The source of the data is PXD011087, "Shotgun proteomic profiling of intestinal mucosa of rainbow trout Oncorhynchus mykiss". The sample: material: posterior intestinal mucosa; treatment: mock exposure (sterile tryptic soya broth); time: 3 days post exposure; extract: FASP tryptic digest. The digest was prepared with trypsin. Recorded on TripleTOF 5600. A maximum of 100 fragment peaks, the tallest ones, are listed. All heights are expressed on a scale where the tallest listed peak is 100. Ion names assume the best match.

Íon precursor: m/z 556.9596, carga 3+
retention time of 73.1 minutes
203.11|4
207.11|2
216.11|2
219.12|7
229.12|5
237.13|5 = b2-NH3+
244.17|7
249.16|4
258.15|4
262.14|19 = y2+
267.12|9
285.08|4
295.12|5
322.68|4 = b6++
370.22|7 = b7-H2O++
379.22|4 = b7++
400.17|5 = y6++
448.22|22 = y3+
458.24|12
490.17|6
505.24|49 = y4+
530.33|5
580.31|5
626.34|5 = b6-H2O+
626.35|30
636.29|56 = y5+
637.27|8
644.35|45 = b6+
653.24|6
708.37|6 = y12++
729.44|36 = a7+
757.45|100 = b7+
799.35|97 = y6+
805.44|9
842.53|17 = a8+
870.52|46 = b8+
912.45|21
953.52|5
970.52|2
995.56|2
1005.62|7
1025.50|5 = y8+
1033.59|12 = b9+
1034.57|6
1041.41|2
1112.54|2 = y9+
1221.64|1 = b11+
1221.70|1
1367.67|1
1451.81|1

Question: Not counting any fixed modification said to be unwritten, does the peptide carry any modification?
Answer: No modification to report.

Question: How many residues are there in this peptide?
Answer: Residues: 14.

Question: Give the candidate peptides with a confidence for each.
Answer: RPFGVSLLYMGWDK [99%]

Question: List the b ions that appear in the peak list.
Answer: b6, b7, b8, b9 and b11.